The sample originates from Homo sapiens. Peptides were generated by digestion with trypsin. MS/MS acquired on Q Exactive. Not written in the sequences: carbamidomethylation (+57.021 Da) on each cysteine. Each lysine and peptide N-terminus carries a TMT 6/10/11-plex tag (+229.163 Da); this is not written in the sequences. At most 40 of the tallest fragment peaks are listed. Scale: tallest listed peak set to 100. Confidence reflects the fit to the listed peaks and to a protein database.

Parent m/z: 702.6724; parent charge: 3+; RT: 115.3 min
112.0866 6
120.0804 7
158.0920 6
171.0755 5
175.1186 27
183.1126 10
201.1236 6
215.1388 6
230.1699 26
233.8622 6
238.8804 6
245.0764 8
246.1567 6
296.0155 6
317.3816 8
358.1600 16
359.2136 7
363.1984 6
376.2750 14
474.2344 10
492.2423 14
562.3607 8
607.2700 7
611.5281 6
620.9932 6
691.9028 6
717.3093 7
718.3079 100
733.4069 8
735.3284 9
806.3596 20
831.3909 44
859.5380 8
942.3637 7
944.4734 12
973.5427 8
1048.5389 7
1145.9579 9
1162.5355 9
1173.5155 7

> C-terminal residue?
Arginine, R.

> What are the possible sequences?
EDEDLIENLAQDETSR [99%]

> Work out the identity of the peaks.
y1 175.1186, y3 363.1984, y4 492.2423, y5 607.2700, y6 735.3284, y7 806.3596, y10 1162.5355, b1 359.2136, b2 474.2344, b4 718.3079, b5 831.3909, b6 944.4734, y1-NH3 158.0920, y6-H2O 717.3093, int. DE 245.0764, int. EDL 358.1600, imm. R-NH3 112.0866, cleaved tag 230.1699

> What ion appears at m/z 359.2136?
m/z 359.2136 represents b1, namely the first residue (E), charge 1+.

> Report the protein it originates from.
Protein Mdm4 (MDM4, O15151), residues 170 to 185.

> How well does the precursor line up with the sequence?
Referenced to the computed m/z of 702.6727, the error is -0.5 ppm.

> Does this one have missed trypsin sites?
None present.